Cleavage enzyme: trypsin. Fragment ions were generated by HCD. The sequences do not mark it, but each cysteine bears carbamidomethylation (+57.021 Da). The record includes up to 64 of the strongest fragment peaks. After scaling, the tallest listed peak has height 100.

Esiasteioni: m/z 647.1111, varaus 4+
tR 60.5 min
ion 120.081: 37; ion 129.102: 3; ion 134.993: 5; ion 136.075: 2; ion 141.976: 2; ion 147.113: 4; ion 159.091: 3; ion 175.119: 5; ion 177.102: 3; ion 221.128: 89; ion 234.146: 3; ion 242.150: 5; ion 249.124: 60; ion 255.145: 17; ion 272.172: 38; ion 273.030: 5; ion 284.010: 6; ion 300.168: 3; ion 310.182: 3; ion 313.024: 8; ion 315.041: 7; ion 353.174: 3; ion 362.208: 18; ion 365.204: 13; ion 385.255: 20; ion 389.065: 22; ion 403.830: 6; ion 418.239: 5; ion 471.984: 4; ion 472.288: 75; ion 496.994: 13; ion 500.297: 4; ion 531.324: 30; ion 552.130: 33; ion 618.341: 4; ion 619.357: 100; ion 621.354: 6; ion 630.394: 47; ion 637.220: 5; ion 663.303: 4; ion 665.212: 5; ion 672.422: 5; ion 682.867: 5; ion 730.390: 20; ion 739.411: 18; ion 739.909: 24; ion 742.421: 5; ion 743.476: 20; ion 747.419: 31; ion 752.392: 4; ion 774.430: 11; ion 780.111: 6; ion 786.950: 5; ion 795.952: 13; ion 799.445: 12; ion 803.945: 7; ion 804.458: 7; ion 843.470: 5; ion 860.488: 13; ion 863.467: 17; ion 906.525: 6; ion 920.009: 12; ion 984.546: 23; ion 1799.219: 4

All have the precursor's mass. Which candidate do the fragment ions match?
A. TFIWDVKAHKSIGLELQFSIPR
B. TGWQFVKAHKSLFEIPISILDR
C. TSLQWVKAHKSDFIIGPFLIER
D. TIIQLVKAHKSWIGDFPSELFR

A
Number of matched b and y ions: 11 for A, 2 for B, 3 for C and 2 for D.

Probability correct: 99%
Annotation: 175.12 y1 | 272.17 y2 | 385.26 y3 | 472.29 y4 | 619.36 y5 | 310.18 y5++ | 747.42 y6 | 249.12 b2 | 362.21 b3 | 863.47 b15++ | 920.01 b16++ | 255.15 y2-NH3 | 730.39 y6-NH3 | 365.20 y6-H2O++ | 843.47 y7-NH3 | 221.13 a2 | 242.15 int(LQ) | 120.08 imm F | 159.09 imm W